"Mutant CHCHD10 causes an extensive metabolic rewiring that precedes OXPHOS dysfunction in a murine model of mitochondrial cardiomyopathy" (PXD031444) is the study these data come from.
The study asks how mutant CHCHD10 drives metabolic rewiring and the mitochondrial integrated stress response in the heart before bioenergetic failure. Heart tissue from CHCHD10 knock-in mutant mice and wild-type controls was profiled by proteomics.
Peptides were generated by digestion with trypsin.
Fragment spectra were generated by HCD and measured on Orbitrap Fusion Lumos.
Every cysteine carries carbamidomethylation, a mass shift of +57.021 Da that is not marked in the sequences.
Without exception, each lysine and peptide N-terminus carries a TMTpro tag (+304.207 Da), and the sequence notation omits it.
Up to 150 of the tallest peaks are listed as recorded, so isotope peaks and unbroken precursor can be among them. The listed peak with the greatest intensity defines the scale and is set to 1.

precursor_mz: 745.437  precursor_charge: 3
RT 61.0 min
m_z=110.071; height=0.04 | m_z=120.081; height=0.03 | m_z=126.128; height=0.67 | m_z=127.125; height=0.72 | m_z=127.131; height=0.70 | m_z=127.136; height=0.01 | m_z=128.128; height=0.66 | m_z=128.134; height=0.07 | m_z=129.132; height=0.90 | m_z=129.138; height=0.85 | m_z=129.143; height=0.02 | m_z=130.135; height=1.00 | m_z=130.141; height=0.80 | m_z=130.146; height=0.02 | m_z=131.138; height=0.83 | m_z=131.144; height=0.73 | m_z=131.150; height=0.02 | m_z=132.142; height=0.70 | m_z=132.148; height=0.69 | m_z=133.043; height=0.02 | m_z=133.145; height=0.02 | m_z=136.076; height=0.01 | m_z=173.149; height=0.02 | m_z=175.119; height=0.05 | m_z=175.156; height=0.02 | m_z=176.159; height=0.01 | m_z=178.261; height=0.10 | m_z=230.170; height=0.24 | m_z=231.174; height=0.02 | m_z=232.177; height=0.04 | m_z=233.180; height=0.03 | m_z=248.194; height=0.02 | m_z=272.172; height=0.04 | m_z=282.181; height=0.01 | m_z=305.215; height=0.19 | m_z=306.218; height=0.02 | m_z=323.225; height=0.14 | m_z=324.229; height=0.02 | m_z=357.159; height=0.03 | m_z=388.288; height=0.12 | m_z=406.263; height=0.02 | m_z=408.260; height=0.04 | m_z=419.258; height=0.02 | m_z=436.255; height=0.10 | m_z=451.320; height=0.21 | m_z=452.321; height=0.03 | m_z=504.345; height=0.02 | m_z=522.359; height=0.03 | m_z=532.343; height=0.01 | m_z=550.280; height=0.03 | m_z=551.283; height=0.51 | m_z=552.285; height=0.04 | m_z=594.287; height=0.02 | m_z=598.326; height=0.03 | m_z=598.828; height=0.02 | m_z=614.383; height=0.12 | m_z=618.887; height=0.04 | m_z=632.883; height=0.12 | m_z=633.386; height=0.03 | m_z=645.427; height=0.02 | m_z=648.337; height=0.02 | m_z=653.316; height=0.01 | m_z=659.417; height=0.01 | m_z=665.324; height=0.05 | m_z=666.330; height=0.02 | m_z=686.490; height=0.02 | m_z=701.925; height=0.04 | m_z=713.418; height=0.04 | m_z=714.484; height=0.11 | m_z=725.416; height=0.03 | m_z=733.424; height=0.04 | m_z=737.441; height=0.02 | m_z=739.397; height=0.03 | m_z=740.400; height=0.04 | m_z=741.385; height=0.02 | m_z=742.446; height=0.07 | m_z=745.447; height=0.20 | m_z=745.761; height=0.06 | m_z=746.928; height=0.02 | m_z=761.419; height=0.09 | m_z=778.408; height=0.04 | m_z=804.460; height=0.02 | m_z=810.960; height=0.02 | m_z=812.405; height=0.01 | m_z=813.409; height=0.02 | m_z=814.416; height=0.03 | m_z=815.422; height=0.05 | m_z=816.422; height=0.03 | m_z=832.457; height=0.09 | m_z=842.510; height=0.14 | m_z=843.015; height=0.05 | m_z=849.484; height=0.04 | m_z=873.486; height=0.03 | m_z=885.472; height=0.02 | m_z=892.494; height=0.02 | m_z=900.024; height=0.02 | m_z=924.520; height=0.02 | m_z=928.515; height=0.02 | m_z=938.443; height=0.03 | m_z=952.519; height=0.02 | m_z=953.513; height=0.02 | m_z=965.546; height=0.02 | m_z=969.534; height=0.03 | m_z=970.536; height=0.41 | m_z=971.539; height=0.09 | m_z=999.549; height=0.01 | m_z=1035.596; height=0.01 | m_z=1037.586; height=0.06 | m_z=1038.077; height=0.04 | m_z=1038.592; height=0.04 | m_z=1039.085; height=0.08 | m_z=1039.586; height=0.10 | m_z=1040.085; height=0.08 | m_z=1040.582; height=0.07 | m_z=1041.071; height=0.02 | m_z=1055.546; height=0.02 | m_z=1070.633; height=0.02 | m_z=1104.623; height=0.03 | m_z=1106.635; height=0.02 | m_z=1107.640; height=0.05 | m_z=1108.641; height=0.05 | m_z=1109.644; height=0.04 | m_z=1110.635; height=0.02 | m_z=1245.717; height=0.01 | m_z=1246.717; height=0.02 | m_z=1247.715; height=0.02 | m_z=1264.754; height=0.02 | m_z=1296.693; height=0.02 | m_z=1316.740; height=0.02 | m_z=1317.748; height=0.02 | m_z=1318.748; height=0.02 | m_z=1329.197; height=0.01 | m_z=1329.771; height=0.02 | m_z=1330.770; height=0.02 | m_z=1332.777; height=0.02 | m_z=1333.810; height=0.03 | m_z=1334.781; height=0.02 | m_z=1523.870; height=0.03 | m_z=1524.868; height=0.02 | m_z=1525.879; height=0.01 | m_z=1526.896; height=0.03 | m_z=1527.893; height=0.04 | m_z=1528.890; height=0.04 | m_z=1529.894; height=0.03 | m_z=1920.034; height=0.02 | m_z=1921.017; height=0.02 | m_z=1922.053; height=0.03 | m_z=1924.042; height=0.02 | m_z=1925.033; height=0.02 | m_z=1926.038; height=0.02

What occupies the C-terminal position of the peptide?
Lysine, symbol K.

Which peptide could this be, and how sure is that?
{"MDPLAKPMQYK": "99%"}

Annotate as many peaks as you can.
mz,ion
451.320,y1
614.383,y2
742.446,y3
873.486,y4
970.536,y5
701.925,y6 2+
737.441,y7 2+
842.510,y9 2+
900.024,y10 2+
436.255,b1
551.283,b2
648.337,b3
761.419,b4
832.457,b5
1264.754,b6
632.883,b6 2+
810.960,b9 2+
892.494,b10 2+
725.416,y3-NH3
953.513,y5-NH3
408.260,a1
733.424,a4
804.460,a5
282.181,internal PLA
357.159,internal PMQ
504.345,internal AK
714.484,internal PLAK
136.076,Imm-Y
305.215,tag ion
126.128,tag reporter
127.125,tag reporter
127.131,tag reporter
127.136,tag reporter
128.128,tag reporter
128.134,tag reporter
129.132,tag reporter
129.138,tag reporter
129.143,tag reporter
130.135,tag reporter
130.141,tag reporter
130.146,tag reporter
131.138,tag reporter
131.144,tag reporter
131.150,tag reporter
132.142,tag reporter
132.148,tag reporter
133.145,tag reporter
306.218,tag ion iso1
452.321,y1 iso1
552.285,b2 iso1
633.386,b6 2+ iso1
843.015,y9 2+ iso1
971.539,y5 iso1

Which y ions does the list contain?
y1, y2, y3, y4, y5, y6, y7, y9 and y10.

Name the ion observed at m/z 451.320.
m/z 451.320 = y1; the last residue (K), charge 1+.

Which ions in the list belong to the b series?
b1, b2, b3, b4, b5, b6, b9 and b10.

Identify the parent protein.
Ubiquitin carboxyl-terminal hydrolase 15 (Usp15, Q8R5H1), residues 483 to 493.